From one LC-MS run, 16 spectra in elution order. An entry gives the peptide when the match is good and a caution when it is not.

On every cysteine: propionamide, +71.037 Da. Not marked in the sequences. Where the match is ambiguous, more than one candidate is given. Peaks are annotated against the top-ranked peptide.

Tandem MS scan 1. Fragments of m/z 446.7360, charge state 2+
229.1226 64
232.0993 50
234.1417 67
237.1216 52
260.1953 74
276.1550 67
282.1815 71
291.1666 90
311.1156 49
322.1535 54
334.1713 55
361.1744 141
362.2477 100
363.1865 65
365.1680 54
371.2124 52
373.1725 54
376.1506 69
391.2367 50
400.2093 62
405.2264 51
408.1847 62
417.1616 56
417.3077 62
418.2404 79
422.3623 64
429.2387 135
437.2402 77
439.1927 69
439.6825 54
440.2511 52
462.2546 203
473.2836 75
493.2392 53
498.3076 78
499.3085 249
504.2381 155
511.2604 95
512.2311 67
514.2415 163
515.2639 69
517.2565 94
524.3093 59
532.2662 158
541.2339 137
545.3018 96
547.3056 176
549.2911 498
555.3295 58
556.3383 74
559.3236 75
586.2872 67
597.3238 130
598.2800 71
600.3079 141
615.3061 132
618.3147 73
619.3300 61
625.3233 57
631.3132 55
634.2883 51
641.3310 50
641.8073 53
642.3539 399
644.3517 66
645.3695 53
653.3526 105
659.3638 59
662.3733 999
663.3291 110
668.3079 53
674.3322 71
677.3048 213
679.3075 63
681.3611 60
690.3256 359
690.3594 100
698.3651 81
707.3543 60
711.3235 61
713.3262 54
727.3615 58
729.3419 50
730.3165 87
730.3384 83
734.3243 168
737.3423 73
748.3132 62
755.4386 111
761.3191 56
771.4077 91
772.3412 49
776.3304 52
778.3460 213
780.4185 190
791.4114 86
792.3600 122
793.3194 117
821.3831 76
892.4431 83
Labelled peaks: y2 234.1417; y3 363.1865; y4 462.2546; y5 549.2911; y6 662.3733; y7 791.4114; y5-NH3 532.2662; y6-H2O 644.3517
ID: TEISVESK
Estimated probability: 90%
Also possible: none found
Formula: C37H65N9O16

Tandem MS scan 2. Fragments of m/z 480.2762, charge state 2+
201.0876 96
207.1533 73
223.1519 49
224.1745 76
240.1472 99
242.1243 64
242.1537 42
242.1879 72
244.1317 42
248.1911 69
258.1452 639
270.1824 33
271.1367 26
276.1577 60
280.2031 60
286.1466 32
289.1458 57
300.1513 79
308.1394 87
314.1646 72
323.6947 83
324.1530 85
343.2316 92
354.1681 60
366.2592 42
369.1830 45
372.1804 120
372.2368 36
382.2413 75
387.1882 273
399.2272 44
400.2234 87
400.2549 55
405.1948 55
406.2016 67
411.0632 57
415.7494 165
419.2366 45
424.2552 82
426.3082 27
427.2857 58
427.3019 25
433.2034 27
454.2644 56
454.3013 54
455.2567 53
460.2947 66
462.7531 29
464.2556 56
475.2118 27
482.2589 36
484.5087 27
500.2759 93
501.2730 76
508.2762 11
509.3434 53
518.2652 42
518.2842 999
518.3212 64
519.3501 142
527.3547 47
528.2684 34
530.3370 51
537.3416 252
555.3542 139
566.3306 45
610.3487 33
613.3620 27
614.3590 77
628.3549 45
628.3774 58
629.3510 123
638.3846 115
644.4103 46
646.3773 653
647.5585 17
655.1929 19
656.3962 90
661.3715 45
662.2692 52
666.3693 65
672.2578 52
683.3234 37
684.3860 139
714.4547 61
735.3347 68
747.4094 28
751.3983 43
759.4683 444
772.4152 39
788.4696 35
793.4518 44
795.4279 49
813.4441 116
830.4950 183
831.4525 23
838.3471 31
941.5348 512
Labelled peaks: y2 276.1577; y3 405.1948; y4 518.2842; y5 646.3773; y5²⁺ 323.6947; y6 759.4683; y7 830.4950; y7²⁺ 415.7494; b2 201.0876; b5 555.3542; b6 684.3860; b7 813.4441; y2-H2O 258.1452; y3-H2O 387.1882; y4-H2O 500.2759; y5-H2O 628.3774; y5-NH3 629.3510; b4-H2O 424.2552; b5-H2O 537.3416; b6-H2O 666.3693; b7-H2O 795.4279; a5 527.3547; a6 656.3962; LK internal 242.1879; LEE-H2O internal 354.1681; LEE internal 372.1804; ALKL internal 426.3082
ID: EALKLEEK
Estimated probability: 95%
Also possible: none found
Formula: C42H74N10O15

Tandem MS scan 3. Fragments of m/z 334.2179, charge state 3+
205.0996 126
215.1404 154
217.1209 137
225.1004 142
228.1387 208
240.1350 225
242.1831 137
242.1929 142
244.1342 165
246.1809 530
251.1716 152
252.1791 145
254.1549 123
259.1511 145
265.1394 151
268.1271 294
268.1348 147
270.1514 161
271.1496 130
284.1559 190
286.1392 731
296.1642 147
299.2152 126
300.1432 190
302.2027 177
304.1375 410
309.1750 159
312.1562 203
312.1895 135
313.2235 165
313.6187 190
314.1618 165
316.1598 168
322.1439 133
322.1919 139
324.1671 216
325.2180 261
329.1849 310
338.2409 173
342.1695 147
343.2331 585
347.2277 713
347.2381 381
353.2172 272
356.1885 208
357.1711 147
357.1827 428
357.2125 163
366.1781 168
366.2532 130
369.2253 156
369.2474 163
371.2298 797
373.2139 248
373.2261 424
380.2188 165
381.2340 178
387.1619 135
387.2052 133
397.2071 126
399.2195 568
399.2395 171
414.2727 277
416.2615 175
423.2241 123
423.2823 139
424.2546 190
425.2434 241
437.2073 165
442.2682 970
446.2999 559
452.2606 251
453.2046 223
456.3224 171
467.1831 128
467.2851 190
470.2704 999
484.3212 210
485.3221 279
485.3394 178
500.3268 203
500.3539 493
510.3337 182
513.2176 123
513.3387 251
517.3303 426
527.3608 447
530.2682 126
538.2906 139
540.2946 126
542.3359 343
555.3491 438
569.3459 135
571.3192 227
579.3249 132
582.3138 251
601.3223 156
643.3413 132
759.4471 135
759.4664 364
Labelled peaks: y2 246.1809; y3 347.2277; y4 446.2999; y5 517.3303; y7 759.4664; b2 242.1831; b3 371.2298; b4 484.3212; b5 555.3491; y4-NH3²⁺ 215.1404; b3-H2O 353.2172; b4-NH3 467.2851; b7-H2O²⁺ 369.2253; a3 343.2331; KEIA internal 442.2682
ID: IKEIAVTVK
Estimated probability: 75%
Also possible: none found

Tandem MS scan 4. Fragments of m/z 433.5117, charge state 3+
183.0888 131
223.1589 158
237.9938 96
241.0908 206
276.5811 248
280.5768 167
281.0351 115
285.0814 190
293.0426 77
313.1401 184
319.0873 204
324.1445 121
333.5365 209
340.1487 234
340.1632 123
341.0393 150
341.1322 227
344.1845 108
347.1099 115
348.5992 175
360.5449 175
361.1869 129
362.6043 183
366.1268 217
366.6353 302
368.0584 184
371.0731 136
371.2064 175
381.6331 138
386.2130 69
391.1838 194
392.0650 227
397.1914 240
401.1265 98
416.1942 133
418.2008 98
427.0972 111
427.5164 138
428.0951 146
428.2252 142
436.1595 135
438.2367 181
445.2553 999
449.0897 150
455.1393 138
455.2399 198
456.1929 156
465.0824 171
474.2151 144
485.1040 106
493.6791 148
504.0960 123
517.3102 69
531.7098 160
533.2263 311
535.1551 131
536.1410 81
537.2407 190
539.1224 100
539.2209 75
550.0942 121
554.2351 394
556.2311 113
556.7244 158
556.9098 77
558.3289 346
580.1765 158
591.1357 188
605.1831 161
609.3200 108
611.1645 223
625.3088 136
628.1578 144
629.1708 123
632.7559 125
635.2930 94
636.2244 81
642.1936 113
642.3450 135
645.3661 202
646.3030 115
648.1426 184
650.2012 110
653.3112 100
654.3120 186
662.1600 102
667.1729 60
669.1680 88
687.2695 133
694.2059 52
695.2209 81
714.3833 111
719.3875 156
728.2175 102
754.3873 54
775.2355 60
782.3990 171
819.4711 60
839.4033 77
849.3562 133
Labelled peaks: none
ID: no confident match

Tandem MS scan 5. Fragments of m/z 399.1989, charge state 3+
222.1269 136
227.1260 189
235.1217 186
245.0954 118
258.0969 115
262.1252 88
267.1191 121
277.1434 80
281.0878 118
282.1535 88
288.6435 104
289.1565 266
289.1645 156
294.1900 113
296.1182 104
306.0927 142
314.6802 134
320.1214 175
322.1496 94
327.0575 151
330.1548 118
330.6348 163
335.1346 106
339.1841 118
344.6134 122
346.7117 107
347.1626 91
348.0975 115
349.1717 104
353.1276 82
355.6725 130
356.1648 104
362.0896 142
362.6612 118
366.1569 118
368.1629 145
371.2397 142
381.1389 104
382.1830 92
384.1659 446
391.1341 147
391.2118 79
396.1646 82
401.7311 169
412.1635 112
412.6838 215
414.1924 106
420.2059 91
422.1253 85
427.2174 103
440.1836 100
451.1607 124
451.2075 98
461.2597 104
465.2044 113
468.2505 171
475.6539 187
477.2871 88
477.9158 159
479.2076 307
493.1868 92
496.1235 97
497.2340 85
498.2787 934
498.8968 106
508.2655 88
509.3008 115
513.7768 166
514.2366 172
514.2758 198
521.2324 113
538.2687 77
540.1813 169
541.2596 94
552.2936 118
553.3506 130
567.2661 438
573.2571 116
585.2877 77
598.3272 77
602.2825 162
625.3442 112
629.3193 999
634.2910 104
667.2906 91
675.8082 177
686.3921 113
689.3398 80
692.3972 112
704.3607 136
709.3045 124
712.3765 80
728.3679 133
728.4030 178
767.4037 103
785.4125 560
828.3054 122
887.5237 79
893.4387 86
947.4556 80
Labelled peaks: none
ID: no peptide assigned

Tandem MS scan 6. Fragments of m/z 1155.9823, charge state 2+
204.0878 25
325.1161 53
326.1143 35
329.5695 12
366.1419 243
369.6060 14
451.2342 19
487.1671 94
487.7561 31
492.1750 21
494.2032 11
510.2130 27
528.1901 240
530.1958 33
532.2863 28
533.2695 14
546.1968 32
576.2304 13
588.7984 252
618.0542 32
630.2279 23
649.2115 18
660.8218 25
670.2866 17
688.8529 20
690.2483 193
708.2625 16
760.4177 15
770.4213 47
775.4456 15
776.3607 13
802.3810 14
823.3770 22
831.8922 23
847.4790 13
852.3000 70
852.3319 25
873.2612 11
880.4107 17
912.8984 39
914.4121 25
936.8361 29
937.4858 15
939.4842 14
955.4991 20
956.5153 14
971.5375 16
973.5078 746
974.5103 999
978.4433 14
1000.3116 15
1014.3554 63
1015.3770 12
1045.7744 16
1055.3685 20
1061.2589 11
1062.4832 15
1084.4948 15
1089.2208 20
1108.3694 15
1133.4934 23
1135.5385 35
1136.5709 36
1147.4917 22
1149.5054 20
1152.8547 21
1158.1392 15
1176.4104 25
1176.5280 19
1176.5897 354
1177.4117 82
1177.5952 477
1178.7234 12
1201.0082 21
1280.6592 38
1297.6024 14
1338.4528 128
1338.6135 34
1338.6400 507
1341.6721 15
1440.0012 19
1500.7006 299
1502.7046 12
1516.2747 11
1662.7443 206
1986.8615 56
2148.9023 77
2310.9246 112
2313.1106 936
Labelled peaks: none
ID: not identified

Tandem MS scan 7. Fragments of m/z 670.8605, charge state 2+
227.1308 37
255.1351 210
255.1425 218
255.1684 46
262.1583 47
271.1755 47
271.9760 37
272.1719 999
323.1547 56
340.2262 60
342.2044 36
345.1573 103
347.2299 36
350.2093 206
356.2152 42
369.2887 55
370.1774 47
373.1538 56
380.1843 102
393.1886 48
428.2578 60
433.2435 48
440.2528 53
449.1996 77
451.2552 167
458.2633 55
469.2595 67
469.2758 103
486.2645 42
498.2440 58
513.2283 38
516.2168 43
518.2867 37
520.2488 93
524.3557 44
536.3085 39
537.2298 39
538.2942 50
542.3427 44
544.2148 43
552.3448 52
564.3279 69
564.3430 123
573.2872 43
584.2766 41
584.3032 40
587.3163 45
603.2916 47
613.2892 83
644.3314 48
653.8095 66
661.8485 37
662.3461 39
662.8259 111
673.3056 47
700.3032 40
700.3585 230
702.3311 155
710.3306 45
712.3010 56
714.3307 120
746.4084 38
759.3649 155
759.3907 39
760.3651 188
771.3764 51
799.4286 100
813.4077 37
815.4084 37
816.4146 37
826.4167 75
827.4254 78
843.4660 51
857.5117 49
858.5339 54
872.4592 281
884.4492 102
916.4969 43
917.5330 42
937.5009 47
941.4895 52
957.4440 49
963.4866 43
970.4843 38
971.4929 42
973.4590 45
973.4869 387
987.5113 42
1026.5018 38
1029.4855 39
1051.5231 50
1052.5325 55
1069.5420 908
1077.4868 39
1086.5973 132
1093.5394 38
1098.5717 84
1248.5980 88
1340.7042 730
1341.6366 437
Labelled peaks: none
ID: unidentified

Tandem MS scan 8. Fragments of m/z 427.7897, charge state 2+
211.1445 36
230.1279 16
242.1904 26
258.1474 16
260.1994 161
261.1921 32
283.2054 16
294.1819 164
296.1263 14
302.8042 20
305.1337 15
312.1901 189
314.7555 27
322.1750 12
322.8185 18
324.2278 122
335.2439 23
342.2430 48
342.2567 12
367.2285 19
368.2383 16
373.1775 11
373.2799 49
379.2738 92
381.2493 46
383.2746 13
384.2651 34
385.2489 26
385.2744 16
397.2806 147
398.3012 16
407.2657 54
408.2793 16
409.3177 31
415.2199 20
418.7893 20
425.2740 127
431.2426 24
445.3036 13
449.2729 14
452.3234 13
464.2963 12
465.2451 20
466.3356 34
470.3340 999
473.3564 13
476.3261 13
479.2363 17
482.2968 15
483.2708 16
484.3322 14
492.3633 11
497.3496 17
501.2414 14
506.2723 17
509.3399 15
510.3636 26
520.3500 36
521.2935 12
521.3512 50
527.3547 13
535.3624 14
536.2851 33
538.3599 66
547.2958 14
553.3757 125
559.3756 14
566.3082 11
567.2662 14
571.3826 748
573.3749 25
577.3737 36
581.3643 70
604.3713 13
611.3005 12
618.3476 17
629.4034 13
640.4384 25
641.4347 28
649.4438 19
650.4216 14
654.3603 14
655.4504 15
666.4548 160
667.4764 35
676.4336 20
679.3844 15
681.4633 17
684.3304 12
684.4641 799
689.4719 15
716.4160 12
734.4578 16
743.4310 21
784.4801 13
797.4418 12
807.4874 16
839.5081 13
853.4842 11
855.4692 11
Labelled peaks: y2 260.1994; y3 373.2799; y4 470.3340; y5 571.3826; y6 684.4641; b4 385.2489; b5 482.2968; y4-H2O 452.3234; y5-H2O 553.3757; y6-H2O 666.4548; b4-H2O 367.2285; b6-H2O 577.3737; precursor-H2O²⁺ 418.7893; PI internal 211.1445; LTP-H2O internal 294.1819; LTP internal 312.1901; PII internal 324.2278; LLTP internal 425.2740
ID: GLLTPIIK
Estimated probability: 85%
Also possible: none found
Formula: C41H75N9O10

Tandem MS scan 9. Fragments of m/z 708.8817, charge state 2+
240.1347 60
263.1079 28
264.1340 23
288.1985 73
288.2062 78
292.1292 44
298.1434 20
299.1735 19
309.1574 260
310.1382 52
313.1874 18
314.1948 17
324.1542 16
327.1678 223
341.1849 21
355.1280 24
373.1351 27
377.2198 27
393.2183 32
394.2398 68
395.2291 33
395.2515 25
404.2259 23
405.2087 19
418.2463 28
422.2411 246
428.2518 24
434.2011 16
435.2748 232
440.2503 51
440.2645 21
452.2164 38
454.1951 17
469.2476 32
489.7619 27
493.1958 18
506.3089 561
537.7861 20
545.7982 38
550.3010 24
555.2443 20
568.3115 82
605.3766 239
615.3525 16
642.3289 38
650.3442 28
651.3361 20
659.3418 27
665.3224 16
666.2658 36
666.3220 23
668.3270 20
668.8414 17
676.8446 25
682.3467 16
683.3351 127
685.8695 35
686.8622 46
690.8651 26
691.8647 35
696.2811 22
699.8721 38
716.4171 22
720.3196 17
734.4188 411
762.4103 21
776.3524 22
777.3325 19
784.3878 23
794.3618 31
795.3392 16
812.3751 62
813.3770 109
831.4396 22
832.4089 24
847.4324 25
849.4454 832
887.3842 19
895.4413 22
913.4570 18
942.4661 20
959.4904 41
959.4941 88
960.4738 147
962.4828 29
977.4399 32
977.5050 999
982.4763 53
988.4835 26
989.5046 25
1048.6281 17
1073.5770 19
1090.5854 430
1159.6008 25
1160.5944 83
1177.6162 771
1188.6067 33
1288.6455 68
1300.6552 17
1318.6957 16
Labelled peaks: y6 762.4103; y7 849.4454; y8 977.5050; y9 1090.5854; y9²⁺ 545.7982; b3 327.1678; b4 440.2503; b5 568.3115; y7-H2O 831.4396; y7-NH3 832.4089; y8-H2O 959.4941; y8-NH3 960.4738; y9-NH3 1073.5770; b3-H2O 309.1574; b3-NH3 310.1382; b4-H2O 422.2411; b5-H2O 550.3010; a3 299.1735; precursor-H2O²⁺ 699.8721
ID: [Gln->pyro-Glu]-QSKIQSQMKVEK
Estimated probability: 55%
Also possible: [Gln->pyro-Glu]-QKSIQSQMKVEK (prob. 20%)
The order of two neighbouring residues is in doubt.

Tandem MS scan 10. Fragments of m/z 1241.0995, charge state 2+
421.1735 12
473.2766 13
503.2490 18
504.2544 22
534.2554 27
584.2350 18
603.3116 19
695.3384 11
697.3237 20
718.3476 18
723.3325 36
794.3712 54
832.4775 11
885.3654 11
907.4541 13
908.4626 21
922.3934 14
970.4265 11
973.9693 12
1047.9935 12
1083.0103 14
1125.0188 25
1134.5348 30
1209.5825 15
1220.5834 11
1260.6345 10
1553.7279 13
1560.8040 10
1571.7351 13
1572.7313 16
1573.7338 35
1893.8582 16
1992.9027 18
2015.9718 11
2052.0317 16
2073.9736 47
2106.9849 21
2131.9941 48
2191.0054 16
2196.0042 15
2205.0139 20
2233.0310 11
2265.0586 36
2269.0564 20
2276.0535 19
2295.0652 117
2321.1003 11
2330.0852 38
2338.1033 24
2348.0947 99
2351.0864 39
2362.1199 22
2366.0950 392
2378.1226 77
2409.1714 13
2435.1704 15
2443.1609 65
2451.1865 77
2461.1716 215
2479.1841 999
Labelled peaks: none
ID: none found

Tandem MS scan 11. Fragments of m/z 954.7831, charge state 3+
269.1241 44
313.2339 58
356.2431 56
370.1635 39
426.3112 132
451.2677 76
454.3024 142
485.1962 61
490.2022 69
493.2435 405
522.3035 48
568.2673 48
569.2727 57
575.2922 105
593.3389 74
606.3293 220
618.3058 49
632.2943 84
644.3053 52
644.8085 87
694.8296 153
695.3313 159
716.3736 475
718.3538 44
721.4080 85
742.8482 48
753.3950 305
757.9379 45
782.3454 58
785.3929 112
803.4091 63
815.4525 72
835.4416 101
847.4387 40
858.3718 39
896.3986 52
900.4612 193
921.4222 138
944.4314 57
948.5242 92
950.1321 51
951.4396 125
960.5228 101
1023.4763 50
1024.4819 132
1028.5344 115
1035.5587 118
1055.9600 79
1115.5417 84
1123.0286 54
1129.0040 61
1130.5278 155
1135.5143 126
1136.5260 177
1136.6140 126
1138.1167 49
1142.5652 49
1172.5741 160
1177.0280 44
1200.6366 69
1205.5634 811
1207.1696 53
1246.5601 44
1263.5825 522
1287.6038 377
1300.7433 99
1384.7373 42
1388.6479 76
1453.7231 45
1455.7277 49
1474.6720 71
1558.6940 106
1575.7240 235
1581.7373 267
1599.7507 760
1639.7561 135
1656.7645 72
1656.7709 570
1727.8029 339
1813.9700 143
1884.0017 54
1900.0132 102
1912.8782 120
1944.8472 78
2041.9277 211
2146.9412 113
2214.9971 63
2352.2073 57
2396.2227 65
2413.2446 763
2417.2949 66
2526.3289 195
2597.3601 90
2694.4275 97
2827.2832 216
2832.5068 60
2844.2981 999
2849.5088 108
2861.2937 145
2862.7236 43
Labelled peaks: none
ID: no confident match

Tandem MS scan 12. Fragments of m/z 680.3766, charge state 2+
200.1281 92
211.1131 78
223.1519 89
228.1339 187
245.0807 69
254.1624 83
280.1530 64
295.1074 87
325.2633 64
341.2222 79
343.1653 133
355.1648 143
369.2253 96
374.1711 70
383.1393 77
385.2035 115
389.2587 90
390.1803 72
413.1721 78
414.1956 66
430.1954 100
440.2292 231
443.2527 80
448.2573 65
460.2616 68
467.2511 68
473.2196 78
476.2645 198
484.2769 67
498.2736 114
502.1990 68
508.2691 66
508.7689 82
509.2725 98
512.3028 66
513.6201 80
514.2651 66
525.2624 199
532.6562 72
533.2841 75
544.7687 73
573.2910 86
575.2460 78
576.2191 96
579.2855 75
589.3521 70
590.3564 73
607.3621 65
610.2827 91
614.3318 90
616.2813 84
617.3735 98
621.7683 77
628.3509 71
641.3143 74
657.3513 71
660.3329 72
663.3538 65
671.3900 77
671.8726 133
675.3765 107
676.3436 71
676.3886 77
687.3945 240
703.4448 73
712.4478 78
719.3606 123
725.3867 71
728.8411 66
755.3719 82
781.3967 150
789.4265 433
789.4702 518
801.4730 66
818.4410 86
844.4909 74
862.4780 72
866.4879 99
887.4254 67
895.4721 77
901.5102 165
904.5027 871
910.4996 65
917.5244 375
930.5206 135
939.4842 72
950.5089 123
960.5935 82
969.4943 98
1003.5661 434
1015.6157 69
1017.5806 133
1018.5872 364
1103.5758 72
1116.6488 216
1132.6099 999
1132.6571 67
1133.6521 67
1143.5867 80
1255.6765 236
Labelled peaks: none
ID: no reliable match

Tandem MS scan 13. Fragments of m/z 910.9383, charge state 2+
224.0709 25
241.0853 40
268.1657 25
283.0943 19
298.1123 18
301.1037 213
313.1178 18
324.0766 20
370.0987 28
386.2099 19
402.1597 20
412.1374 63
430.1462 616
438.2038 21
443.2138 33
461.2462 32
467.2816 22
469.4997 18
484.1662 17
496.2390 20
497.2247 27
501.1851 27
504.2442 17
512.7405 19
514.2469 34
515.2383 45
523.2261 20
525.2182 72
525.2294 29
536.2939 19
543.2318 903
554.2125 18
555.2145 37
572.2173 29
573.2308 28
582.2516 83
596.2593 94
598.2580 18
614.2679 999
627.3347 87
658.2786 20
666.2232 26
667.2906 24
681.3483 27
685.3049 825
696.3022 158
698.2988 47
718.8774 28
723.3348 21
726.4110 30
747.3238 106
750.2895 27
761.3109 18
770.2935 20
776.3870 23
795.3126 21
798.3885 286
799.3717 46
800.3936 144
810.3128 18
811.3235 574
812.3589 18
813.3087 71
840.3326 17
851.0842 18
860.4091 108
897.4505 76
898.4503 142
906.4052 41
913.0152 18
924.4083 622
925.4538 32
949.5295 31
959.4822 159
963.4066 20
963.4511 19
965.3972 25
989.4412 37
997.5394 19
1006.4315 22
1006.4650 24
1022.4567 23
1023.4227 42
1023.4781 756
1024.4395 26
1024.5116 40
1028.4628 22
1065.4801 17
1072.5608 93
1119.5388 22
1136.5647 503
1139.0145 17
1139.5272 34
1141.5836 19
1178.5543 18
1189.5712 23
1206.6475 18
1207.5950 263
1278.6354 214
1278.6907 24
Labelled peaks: none
ID: unassigned

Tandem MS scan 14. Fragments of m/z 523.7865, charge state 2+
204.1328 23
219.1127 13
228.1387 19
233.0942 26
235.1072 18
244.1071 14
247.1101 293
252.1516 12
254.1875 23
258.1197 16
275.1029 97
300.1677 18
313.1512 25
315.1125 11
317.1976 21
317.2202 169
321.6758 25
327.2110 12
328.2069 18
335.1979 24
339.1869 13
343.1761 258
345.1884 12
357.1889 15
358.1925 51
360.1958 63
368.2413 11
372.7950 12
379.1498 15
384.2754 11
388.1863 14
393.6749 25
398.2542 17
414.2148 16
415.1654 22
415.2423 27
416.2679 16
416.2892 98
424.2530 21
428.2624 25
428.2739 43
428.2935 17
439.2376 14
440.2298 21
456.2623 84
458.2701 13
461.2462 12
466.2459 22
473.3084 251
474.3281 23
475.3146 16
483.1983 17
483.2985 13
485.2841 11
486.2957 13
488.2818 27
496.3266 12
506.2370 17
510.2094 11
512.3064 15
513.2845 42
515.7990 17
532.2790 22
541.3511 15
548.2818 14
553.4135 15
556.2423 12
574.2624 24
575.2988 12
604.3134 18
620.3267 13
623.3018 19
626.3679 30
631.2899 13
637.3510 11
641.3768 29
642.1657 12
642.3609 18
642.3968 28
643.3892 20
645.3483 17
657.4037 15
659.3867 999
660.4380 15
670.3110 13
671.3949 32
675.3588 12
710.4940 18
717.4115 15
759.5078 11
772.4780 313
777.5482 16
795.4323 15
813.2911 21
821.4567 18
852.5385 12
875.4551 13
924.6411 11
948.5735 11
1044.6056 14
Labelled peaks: none
ID: unknown

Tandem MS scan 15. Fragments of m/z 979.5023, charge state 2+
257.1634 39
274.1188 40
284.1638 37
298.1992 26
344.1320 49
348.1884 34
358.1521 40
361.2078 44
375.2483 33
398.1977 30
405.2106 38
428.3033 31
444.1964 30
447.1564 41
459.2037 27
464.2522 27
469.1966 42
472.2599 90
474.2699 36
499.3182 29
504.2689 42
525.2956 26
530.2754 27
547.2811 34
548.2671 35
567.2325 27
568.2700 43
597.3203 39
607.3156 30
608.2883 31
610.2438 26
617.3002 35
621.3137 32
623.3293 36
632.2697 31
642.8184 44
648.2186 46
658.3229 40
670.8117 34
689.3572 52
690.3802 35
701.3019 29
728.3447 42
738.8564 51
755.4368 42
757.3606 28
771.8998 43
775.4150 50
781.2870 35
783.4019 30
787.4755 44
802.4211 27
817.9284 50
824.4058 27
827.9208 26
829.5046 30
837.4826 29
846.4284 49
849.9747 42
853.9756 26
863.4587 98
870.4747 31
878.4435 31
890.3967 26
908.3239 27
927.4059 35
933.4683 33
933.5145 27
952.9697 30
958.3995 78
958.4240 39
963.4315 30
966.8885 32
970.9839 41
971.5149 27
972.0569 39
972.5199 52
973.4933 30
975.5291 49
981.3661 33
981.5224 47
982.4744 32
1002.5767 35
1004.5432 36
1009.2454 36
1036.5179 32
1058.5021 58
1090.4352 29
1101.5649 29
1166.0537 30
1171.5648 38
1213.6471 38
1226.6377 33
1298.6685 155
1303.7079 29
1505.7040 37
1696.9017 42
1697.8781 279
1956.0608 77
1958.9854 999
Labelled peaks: none
ID: not identified

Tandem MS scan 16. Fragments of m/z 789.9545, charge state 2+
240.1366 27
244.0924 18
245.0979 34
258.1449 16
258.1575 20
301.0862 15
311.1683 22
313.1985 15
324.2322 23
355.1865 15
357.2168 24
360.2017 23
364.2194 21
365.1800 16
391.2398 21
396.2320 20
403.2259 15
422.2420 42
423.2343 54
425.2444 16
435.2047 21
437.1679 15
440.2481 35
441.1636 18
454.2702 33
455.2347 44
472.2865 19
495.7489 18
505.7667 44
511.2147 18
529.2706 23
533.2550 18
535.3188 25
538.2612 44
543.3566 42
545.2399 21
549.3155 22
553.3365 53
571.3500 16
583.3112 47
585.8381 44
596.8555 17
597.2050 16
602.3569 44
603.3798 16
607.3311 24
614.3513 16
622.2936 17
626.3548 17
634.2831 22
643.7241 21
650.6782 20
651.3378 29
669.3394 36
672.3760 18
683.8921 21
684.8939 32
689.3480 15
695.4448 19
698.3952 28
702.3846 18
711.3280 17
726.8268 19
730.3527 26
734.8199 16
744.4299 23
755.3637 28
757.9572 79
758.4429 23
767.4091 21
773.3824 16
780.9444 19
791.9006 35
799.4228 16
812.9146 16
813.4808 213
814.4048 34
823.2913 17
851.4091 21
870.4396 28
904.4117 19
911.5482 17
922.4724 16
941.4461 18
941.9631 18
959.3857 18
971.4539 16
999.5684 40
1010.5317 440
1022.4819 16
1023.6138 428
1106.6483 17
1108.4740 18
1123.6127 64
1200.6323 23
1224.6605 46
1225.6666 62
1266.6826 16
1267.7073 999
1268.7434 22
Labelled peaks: none
ID: none found

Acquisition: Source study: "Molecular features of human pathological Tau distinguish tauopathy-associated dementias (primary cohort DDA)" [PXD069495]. The sample was prepared from Homo sapiens. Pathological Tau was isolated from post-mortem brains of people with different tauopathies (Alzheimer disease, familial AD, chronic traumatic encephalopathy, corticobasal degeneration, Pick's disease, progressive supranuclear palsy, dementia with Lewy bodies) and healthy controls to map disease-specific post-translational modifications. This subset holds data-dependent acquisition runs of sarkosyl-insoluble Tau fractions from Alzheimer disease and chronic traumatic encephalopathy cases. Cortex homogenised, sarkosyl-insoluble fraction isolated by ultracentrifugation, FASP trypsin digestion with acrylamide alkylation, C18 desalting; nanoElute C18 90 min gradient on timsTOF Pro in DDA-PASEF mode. Protease: trypsin. Spectrometer: timsTOF Pro.